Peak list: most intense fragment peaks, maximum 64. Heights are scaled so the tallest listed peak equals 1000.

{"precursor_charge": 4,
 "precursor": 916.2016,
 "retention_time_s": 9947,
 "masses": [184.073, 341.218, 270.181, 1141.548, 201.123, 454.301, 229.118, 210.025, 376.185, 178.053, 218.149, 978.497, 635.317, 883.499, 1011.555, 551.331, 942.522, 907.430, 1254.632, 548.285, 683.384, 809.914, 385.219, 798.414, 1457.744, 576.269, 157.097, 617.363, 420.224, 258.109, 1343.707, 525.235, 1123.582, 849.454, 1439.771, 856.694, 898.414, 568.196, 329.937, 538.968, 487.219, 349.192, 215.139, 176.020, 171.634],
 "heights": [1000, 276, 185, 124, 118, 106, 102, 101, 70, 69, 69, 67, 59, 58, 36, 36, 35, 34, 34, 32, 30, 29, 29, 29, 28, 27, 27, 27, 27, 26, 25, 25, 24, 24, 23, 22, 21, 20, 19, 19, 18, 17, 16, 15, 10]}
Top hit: DLFAEMSIEQLNADIQSWIDSMIQSINAIHTK (high, 90%)
PTMs: none
Chemical formula: C160H253N41O53S2
Monoisotopic mass: 3660.7804 Da
Error: -0.8 ppm
Matched intensity: 18%
Cleavages seen: 9 of 31
Source protein: Apolipoprotein B-100 (LOC106571178, A0A1S3M854)
Taxon: Salmo salar
Measured neutral mass: 3660.777 Da
Order not fixed by the main ion series: D1-L2, A4-E5, M6-I8, E9-I19, D20-I23, S25-I26, N27-I29, H30-K32
Peak labels: 201.123 = a2, 229.118 = b2, 376.185 = b3, 385.219 = y3, 551.331 = y5-H2O, 576.269 = b5, 683.384 = y6, 883.499 = y8, 907.430 = b8, 1011.555 = y9, 1457.744 = y13

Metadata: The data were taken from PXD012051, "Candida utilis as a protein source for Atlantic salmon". The sample is from Salmo salar. The protease here was trypsin. MS instrument: Q Exactive.